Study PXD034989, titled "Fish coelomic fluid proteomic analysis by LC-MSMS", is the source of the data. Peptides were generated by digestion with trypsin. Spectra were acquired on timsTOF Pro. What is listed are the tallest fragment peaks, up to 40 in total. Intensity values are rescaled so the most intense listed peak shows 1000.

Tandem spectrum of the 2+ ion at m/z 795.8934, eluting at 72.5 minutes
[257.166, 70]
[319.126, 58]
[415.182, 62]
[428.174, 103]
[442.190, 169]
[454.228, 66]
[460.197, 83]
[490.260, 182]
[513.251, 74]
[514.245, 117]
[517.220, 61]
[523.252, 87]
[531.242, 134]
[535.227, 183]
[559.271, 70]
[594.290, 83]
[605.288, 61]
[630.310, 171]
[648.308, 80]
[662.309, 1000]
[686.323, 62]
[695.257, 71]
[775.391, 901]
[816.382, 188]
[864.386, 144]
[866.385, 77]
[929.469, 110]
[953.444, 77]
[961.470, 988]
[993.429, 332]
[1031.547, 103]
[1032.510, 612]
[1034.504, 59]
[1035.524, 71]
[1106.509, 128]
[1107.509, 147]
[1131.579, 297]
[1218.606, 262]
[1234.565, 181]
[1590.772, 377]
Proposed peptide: LGDSSVAWLGDIDSR (99%)
PTMs: none
Molecular formula: C68H107N19O25
Share of listed intensity explained: 68%
Bonds covered: 8 of 14
Precursor neutral mass: 1589.772 Da
Peak identities:
y6+: 662.309
y8+: 961.470
y7+: 775.391
y9+: 1032.510
precursor+: 1590.772
y10+: 1131.579
y11+: 1218.606
b8+: 816.382
y4+: 490.260
b7+: 630.310
b5-H2O+: 442.190
b9+: 929.469
b5+: 460.197
b6+: 559.271
y5+: 605.288
Looks chimeric with: AIAVQLEDTIC(cam)AER, 2+, precursor 794.90. Ions: y4+ 535.227, y5+ 648.308, y7+ 864.386, y8+ 993.429, y9+ 1106.509, y10+ 1234.565